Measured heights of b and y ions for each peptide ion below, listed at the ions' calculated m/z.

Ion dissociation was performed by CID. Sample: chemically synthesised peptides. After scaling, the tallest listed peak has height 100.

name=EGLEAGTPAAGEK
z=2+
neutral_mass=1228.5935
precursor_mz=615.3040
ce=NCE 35
(187.071 2) b2; (276.155 4) y2; (300.155 6) b3; (333.177 5) y3; (401.209 2) y9++;
(404.214 5) y4; (429.198 10) b4; (465.730 2) y10++; (475.251 2) y5; (500.235 16) b5;
(522.272 6) y11++; (550.783 1) y12++; (557.257 5) b6; (572.304 61) y6; (658.304 9) b7;
(673.352 18) y7; (730.373 100) y8; (801.410 55) y9; (897.431 2) b10; (930.453 24) y10;
(1083.495 3) b12

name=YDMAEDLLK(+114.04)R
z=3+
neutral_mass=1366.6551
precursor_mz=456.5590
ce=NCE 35
(175.119 7) y1; (209.132 3) y2++; (265.674 11) y3++; (279.098 25) b2; (322.216 21) y4++;
(379.730 7) y5++; (410.138 6) b3; (417.257 40) y2; (444.251 15) y6++; (479.769 19) y7++;
(481.175 5) b4; (530.341 36) y3; (545.290 100) y8++; (597.279 2) b9++; (602.803 21) y9++;
(610.218 5) b5; (643.425 5) y4; (725.245 21) b6; (758.452 4) y5; (838.329 13) b7;
(887.495 2) y6; (951.413 1) b8

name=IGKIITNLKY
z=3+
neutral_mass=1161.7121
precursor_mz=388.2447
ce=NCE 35
(171.113 1) b2; (182.081 21) y1; (263.192 1) b5++; (299.208 5) b3; (310.176 3) y2;
(313.715 2) b6++; (319.679 3) y5++; (370.737 1) b7++; (412.292 2) b4; (423.260 4) y3;
(491.326 2) b9++; (496.811 7) y8++; (525.376 100) b5; (537.303 6) y4; (638.351 4) y5;
(864.519 1) y7

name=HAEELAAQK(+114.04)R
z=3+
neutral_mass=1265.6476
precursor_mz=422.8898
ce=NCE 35
(169.577 4) b3++; (175.119 15) y1; (209.103 5) b2; (234.098 1) b4++; (273.161 10) y3++;
(290.640 19) b5++; (308.680 98) y4++; (326.158 42) b6++; (338.146 2) b3; (344.198 45) y5++;
(361.677 30) b7++; (400.741 20) y6++; (417.257 60) y2; (465.262 3) y7++; (467.188 42) b4;
(529.783 18) y8++; (545.315 87) y3; (546.775 29) b9++; (565.302 8) y9++; (580.273 100) b5;
(616.353 77) y4; (651.310 96) b6; (687.390 17) y5; (722.347 15) b7; (850.405 3) b8

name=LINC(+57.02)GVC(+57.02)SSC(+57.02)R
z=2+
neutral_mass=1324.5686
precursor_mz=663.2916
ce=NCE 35
(227.175 5) b2; (335.150 6) y2; (341.218 7) b3; (413.171 1) y7++; (422.182 9) y3;
(493.186 5) y8++; (501.249 7) b4; (509.214 22) y4; (550.208 100) y9++; (558.270 3) b5;
(606.750 15) y10++; (669.244 31) y5; (768.313 9) y6; (817.370 8) b7; (825.334 39) y7;
(904.402 3) b8; (985.365 24) y8; (991.434 2) b9; (1099.408 40) y9; (1151.464 2) b10

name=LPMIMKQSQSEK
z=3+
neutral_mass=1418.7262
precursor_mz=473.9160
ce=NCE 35
(211.144 4) b2; (342.185 3) b3; (417.719 1) y7++; (455.269 3) b4; (465.251 3) b8++;
(483.240 8) y8++; (539.782 16) y9++; (578.278 3) y5; (586.309 1) b5; (605.302 38) y10++;
(637.318 1) b11++; (653.828 100) y11++; (706.337 3) y6; (714.404 3) b6

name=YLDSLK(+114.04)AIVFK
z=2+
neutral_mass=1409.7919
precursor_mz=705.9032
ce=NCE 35
(277.155 23) b2; (294.181 45) y2; (392.182 25) b3; (393.250 64) y3; (410.258 2) y6++;
(466.800 8) y7++; (479.214 13) b4; (506.334 35) y4; (510.316 9) y8++; (559.316 26) b9++;
(567.830 77) y9++; (577.371 69) y5; (592.298 16) b5; (624.372 17) y10++; (819.509 100) y6;
(834.436 35) b6; (905.473 20) b7; (932.593 27) y7; (1018.557 55) b8; (1019.625 79) y8;
(1117.625 58) b9; (1134.652 97) y9; (1247.736 4) y10; (1264.694 25) b10

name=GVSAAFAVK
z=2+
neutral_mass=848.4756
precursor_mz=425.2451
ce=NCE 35
(147.113 4) y1; (157.097 18) b2; (244.129 4) b3; (246.181 2) y2; (315.166 3) b4;
(317.218 2) y3; (347.200 11) y7++; (386.203 4) b5; (464.287 7) y4; (533.272 2) b6;
(535.324 14) y5; (604.309 3) b7; (606.361 9) y6; (693.393 100) y7; (703.377 10) b8

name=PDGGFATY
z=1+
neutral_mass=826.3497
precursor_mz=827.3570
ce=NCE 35
(270.108 8) b3; (283.129 3) y2; (327.130 10) b4; (474.198 51) b5; (501.234 5) y4;
(545.235 100) b6; (615.277 13) y6; (646.283 95) b7; (730.304 5) y7

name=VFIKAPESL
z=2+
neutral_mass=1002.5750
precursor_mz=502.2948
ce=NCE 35
(219.134 41) y2; (247.144 44) b2; (360.228 9) b3; (379.226 2) y7++; (436.747 8) b8++;
(445.229 9) y4; (452.761 5) y8++; (488.323 8) b4; (516.266 12) y5; (559.360 7) b5;
(644.361 23) y6; (757.445 100) y7; (785.456 13) b7; (872.488 8) b8; (904.514 4) y8

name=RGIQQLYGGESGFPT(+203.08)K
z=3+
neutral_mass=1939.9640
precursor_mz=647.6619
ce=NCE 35
(348.711 6) b6++; (430.243 24) b7++; (458.754 6) b8++; (487.264 5) b9++; (513.243 1) y8++;
(548.293 28) y3; (551.786 8) b10++; (583.331 5) b5; (595.302 28) b11++; (623.812 27) b12++;
(695.361 8) y4; (696.415 12) b6; (697.347 100) b13++; (752.383 9) y5; (839.415 3) y6;
(859.478 9) b7; (897.936 35) b15++; (916.500 1) b8; (968.457 2) y7; (1025.479 1) y8;
(1082.500 2) y9; (1102.564 2) b10

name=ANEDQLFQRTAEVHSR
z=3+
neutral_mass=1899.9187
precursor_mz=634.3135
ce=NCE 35
(186.087 2) b2; (249.643 1) y4++; (262.151 3) y2; (314.164 2) y5++; (315.130 5) b3;
(349.683 1) y6++; (399.210 9) y3; (400.206 3) y7++; (430.157 4) b4; (478.257 27) y8++;
(498.278 17) y4; (542.286 32) y9++; (551.767 2) b9++; (558.215 4) b5; (602.291 9) b10++;
(615.821 81) y10++; (627.321 27) y5; (671.299 5) b6; (672.363 38) y11++; (698.358 12) y6;
(702.331 9) b12++; (736.392 44) y12++; (751.865 3) b13++; (793.905 75) y13++; (799.406 7) y7;
(818.368 3) b7; (820.395 6) b14++; (858.427 100) y14++; (863.911 2) b15++; (915.448 5) y15++;
(946.427 2) b8